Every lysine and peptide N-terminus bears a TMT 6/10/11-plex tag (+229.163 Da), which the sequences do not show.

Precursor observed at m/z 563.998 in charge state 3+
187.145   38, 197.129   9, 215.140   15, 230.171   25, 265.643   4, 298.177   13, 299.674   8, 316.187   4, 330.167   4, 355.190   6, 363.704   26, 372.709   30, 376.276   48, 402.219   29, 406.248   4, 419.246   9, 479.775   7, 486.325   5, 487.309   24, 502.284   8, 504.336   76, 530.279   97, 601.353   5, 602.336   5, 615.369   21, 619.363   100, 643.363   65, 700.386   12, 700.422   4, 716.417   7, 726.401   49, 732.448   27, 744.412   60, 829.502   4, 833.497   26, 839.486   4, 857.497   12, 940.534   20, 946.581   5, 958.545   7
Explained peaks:
376.276: y1 +K
504.336: y2 +Q
619.363: y3 +D
732.448: y4 +I
833.497: y5 +T
946.581: y6 +I
402.219: b2 +GD
530.279: b3 +Q
643.363: b4 +I
744.412: b5 +T
857.497: b6 +I
958.545: b7 +T
486.325: y2-H2O
487.309: y2-NH3
601.353: y3-H2O
602.336: y3-NH3
726.401: b5-H2O
839.486: b6-H2O
940.534: b7-H2O
502.284: a3
615.369: a4
716.417: a5
829.502: a6
187.145: int IT-CO
197.129: int IT-H2O
215.140: int IT
298.177: int TIT-H2O
316.187: int TIT
330.167: int TID
230.171: intact tag
Candidate: GDQITITIDQK
Assignment confidence: 0.99
Modified residues: only the fixed ones
Bond coverage: 9 of 10
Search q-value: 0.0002

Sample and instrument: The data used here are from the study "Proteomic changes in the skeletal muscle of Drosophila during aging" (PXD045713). The sample is from Drosophila melanogaster. The sample: run type: fraction series; strain: w1118; material: thorax (skeletal muscle), male; mixed conditions: age 1 week and 8 weeks; fraction: 14. Proteins were cut into peptides with trypsin. MS2 spectra: HCD, acquired on Orbitrap Fusion.